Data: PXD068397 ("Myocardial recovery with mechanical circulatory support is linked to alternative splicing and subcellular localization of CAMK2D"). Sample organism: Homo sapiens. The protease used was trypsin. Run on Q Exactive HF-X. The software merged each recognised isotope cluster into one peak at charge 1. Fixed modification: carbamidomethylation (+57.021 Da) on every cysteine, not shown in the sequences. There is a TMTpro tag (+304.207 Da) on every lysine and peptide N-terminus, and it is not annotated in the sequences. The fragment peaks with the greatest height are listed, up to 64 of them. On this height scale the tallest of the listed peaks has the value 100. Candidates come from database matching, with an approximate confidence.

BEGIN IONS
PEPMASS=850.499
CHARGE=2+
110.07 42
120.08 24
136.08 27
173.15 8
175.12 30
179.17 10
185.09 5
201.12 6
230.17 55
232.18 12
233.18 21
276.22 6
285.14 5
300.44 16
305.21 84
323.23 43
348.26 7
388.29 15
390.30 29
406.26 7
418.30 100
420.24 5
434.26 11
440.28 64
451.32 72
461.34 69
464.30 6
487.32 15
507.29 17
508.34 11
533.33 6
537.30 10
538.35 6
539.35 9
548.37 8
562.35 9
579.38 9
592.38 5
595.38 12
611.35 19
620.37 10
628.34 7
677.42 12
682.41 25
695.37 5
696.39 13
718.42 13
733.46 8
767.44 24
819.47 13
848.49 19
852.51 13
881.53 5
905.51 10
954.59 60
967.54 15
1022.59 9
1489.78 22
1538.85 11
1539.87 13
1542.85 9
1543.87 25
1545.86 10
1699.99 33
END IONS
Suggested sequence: W(ox)LLDGISSGK (confidence 90%)
Elemental formula: C65[13C]14H128N14[15N]4O22 | Calculated monoisotopic mass: 1698.9802 Da | Intensity explained: 26% | Bond coverage: 9 of 9 | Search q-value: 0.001 | Protein's organism: Homo sapiens | Neutral mass: 1698.983 Da
Identified fragments: tag ion (305.21), y_1 (451.32), p (1699.99), y_4 (682.41), b_4 (848.49), b_1 (507.29), y_7 (967.54), y_6 (852.51), y_3 (595.38), y_2 (508.34), b_2 (620.37), b_5 (905.51), b_3 (733.46), a_2 (592.38)